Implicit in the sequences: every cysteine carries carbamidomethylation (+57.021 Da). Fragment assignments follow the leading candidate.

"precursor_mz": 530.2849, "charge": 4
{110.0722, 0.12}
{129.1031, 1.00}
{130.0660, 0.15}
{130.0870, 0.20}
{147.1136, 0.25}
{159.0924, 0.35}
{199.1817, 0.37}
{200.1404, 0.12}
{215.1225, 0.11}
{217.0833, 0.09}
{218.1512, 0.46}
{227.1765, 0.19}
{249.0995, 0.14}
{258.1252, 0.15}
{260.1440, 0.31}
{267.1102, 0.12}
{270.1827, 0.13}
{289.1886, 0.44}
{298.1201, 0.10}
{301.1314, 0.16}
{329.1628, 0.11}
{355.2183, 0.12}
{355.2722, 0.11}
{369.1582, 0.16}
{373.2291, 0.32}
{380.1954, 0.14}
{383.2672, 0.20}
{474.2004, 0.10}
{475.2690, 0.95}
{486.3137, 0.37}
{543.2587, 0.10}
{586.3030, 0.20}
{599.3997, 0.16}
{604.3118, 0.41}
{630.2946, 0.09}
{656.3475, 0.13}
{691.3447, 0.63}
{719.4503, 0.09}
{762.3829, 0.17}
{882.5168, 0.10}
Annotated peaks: immonium H = 110.07; y1-H2O = 129.10; y1-NH3 = 130.09; y1 = 147.11; immonium W = 159.09; int. LI-CO = 199.18; y2-H2O = 200.14; int. SE = 217.08; y2 = 218.15; int. LI = 227.18; int. EH-H2O = 249.10; int. WA = 258.13; b2 = 260.14; int. EH = 267.11; y3 = 289.19; int. HY = 301.13; int. WAA = 329.16; b3-H2O = 355.22; int. KLI = 355.27; b3 = 373.23; int. LEH = 380.20; int. ASEW = 474.20; y4 = 475.27; b4 = 486.31; int. LEHY = 543.26; y5-H2O = 586.30; b5 = 599.40; y5 = 604.31; y11-H2O²⁺ = 630.29; y6 = 691.34; y7 = 762.38
ID: MKLIILEHYSQASEWAAK [high]
Modifications: none; Monoisotopic mass: 2117.0979 Da; Neutral mass: 2117.110 Da; Order not fixed by the main ion series: M1-K2, L6-Q11

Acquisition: The biological material was derived from Homo sapiens. Digest: trypsin. Fragmentation by HCD.